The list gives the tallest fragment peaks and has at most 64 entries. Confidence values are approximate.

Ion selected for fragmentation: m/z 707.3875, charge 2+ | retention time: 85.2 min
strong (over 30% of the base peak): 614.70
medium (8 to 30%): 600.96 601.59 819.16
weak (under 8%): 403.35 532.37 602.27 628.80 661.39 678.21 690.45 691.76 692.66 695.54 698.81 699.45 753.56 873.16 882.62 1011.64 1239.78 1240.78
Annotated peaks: y_3 = 403.35, y_4 = 532.37, b_6 = 753.56, b_7 = 882.62, b_8 = 1011.64
Candidate sequences:
* RIQLVE(me)EELDR [0.25]
* R(me)IQLVEEELDR [0.10]
* another sequence or form [0.65]
The peaks do not settle the modification site.

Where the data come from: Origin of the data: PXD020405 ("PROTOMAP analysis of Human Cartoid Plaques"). The sample under study is from Homo sapiens. The sample: material: carotid atherosclerotic plaque tissue; clinical group: carotid atherosclerosis; method: SDS-PAGE in-gel tryptic digest, label-free LC-MS/MS; fraction: gel band 14. For digestion, trypsin was used. For these spectra the fragmentation method was CID. Fragment m/z values are accurate only to about 0.5.